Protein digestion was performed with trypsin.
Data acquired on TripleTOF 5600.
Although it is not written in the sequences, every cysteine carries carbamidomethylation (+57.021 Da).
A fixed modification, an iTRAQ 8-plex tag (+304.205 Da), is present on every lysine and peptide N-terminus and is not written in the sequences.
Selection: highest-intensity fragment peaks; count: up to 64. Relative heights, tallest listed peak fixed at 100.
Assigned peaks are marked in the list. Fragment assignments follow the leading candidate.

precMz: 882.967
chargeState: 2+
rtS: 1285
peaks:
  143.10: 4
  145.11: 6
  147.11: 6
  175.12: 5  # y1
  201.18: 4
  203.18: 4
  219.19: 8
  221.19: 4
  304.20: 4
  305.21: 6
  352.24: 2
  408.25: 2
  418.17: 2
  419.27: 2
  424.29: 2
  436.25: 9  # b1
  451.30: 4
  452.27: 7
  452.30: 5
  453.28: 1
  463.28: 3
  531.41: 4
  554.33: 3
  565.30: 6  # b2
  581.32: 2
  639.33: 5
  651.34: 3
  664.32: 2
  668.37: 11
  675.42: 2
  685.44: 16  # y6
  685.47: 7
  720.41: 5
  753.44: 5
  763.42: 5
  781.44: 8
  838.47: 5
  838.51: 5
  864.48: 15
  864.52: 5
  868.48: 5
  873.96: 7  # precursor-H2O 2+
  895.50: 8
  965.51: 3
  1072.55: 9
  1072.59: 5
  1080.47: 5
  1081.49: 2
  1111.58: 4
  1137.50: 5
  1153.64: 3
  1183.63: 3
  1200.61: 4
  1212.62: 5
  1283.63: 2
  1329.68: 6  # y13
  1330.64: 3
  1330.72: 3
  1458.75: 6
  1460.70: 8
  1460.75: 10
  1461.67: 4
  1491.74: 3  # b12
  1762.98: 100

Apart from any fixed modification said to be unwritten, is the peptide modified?
No, nothing to report.

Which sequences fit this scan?
* MEQGGSADGILQVR (99%)

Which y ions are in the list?
y1, y6 and y13.

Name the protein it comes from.
Uncharacterized protein (Ahy_A08g037763, A0A445BRQ3), residues 734 to 747; the same sequence is also encoded elsewhere (other genes: 1).

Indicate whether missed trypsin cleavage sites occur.
The peptide contains none.